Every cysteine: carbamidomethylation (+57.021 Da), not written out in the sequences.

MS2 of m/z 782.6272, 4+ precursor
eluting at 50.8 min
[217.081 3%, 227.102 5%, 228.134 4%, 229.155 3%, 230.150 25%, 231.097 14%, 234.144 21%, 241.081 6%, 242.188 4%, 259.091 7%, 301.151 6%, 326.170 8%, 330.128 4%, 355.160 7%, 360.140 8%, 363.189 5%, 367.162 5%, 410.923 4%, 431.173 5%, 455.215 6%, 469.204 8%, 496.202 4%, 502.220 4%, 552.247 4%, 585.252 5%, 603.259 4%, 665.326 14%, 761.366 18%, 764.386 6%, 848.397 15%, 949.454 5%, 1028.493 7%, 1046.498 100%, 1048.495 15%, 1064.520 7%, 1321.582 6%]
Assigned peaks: y2 +SK = 234.144, y3 +E = 363.189, y7 = 761.366, y8 +S = 848.397, y9 +T = 949.454, y10 +P = 1046.498, b3 +AQT = 301.151, y10-H2O = 1028.493, internal-ES = 217.081, internal-PE = 227.102, internal-TK = 230.150, internal-TE = 231.097, internal-EE-H2O = 241.081, internal-EE = 259.091, internal-PVE = 326.170, internal-EEA = 330.128, internal-PEQ = 355.160, internal-TEE = 360.140, internal-TEEA = 431.173, internal-PVEE = 455.215, internal-PEQN = 469.204, internal-PEQNPV = 665.326
Leading candidate: AQTTEEAAKPEQNPVEETKPTSPATEESK
Est. probability: 0.90
Error: -1.4 ppm; Intensity explained: 80%; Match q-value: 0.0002; From protein: Myristoylated alanine-rich C-kinase substrate (marcksa, G4XPM4); Organism: Danio rerio; Observed mass: 3126.480 Da

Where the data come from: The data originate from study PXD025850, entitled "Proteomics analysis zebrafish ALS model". Source species: Danio rerio. Sample conditions: material: whole larvae; time: 6 days post fertilization. The proteins underwent trypsin digestion. MS instrument: Q Exactive.